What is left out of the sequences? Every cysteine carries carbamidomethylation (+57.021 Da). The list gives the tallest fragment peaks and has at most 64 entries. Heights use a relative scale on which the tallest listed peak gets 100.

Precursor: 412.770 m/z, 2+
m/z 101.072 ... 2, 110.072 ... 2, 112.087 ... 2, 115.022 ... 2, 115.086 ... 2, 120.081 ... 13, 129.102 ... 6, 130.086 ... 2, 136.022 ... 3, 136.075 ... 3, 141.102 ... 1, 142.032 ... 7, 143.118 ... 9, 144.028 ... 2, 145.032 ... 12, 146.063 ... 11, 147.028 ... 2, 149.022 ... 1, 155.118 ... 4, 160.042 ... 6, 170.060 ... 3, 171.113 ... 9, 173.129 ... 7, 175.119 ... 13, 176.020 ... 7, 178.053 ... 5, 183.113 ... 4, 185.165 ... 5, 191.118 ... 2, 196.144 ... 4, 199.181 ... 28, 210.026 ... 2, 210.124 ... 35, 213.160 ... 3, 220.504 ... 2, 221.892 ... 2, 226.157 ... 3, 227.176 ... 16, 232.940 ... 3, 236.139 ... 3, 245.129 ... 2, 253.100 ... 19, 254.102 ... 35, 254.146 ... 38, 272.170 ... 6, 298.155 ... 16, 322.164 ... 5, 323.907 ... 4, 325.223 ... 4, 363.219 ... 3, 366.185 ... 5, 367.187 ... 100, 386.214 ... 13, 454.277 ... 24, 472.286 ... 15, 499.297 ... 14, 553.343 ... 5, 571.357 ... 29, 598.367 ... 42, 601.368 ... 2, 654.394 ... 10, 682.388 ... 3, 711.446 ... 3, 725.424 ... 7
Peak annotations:
m/z 175.119: y1 +R
m/z 386.214: y3 +PN
m/z 499.297: y4 +L
m/z 598.367: y5 +V
m/z 711.446: y6 +L
m/z 227.176: b2 +LL
m/z 199.181: a2
m/z 112.087: imm. R-NH3
Peptide: LLVLPNR
Certainty: 0.98
Modified residues: none
Monoisotopic mass: 823.5280 Da
Bond coverage: 5 of 6
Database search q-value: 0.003
Order not shown by the fragments: P5-N6

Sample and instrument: The protease used was trypsin. Instrument = Orbitrap Fusion. These are deconvoluted peaks, so an ion of higher charge, the precursor included, can appear at its 1+ m/z.